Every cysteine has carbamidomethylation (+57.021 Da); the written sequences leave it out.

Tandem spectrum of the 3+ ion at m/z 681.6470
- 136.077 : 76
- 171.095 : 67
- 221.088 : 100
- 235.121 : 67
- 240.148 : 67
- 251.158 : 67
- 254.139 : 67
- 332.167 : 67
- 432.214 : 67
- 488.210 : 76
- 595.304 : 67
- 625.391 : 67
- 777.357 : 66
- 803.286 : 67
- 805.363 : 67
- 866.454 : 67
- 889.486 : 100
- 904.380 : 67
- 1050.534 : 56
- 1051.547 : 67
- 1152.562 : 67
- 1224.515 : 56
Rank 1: unknown
Measured neutral mass: 2041.919 Da

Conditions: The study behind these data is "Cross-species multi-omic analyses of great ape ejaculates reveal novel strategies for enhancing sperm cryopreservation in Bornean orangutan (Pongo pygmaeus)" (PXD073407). Organisms in this study: Pan troglodytes and Pongo pygmaeus. Conditions of this sample: material: seminal plasma. Enzymatic digestion was performed using trypsin. For these measurements the instrument was Orbitrap Fusion.